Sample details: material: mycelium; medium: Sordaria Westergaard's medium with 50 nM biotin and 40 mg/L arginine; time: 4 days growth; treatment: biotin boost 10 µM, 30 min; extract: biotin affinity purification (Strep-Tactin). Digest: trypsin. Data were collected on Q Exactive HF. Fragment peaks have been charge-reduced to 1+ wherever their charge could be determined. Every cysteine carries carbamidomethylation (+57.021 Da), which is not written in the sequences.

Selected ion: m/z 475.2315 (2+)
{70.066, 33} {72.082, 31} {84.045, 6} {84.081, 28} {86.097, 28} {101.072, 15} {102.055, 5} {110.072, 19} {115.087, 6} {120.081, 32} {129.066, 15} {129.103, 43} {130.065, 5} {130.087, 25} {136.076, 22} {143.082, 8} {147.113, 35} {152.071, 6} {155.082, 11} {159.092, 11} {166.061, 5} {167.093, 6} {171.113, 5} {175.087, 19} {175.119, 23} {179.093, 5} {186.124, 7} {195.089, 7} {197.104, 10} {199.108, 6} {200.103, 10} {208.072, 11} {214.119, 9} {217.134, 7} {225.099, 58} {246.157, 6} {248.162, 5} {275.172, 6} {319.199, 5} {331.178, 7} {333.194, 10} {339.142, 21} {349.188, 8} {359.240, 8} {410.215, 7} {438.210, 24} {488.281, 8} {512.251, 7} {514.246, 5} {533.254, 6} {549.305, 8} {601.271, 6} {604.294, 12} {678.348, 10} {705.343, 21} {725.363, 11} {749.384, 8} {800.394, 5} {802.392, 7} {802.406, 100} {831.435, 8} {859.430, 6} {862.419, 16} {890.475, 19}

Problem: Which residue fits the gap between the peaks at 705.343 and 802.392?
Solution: For a gap of 97.049, the match is proline (P), with residue mass 97.053.

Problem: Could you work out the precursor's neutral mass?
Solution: The neutral mass is 948.448 Da, from (m/z − 1.00728) × 2.

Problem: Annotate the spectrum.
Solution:
ion	m/z
y1	147.113
y3	275.172
y5	533.254
y6	604.294
y7	705.343
y8	802.392
y1-H2O	129.103
y1-NH3	130.087
a2	217.134
imm(P)	70.066
imm(E-H2O)	84.045
imm(K-NH3)	84.081
imm(E)	102.055
imm(F)	120.081

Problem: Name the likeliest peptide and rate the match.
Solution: FPTAEEGAK 99%

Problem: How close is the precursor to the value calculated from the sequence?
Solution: The m/z should be 475.2349 in theory, so the error is -7.2 ppm.

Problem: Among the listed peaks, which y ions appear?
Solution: y1, y3, y5, y6, y7 and y8.

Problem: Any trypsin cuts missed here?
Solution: The peptide contains none.

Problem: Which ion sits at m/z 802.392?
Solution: The peak at m/z 802.392 is the ion y8, which here means the last 8 residues (PTAEEGAK), charge 1+.